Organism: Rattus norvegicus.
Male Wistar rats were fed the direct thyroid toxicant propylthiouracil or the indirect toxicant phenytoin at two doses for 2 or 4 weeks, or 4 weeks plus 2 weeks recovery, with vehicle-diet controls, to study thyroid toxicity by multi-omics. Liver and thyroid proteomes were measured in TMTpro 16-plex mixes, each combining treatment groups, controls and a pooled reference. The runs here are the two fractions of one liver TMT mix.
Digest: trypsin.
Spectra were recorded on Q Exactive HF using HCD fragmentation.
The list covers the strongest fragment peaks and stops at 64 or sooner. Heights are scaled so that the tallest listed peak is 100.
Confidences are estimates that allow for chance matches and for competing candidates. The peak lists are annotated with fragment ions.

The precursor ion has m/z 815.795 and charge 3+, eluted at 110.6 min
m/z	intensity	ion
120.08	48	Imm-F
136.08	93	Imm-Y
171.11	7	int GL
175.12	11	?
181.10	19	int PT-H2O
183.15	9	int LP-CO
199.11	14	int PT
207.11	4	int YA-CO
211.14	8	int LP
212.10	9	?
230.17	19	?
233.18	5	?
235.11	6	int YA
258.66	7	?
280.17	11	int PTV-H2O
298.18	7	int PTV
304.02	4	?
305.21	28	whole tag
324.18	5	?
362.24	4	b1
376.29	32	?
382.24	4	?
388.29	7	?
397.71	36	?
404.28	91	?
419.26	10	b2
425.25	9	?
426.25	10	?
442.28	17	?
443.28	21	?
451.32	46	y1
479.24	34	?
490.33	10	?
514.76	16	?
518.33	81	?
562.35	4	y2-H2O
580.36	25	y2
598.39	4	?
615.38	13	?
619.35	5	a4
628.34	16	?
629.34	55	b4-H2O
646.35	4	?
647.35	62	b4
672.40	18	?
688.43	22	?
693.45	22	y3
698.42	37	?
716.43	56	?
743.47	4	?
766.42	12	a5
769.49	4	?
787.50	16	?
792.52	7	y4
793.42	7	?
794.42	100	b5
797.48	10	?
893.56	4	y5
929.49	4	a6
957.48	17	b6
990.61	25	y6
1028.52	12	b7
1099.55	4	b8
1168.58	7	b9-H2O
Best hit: (tmtpro)-GGPMFYAASVGLPTVLEK(tmtpro) [99%]
Chemical formula: C101[13C]14H183N21[15N]4O30S
Backbone bonds with an ion: 13 of 17
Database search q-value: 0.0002
Species: Rattus norvegicus
Neutral mass: 2444.363 Da
Order taken from the database: P3-M4, S9-L12